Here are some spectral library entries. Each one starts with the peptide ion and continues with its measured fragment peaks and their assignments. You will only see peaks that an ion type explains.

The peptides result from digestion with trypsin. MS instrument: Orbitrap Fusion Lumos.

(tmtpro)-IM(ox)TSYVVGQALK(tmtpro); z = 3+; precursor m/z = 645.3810
[136.08,396] "imm Y", [257.12,109] "internal-GQA", [285.15,94] "internal-VGQ", [305.21,98] "whole tag", [418.30,200] "b(1)",
[451.32,999] "y(1)", [501.34,36] "b(2)-CH4SO", [564.40,875] "y(2)", [565.33,147] "b(2)", [635.44,483] "y(3)",
[648.37,46] "b(3)-H2O", [666.38,138] "b(3)", [689.42,64] "b(4)-CH4SO", [735.40,342] "b(4)-H2O", [746.47,53] "y(4)-NH3",
[753.41,415] "b(4)", [763.50,85] "y(4)", [803.49,66] "y(5)-NH3", [820.52,334] "y(5)", [852.48,100] "b(5)-CH4SO",
[888.48,97] "a(5)", [898.46,139] "b(5)-H2O", [916.47,739] "b(5)", [919.59,104] "y(6)", [951.55,113] "b(6)-CH4SO",
[987.55,39] "a(6)", [1015.54,456] "b(6)", [1050.61,28] "b(7)-CH4SO", [1114.61,77] "b(7)", [1171.63,52] "b(8)"
Certainty: very high, 99%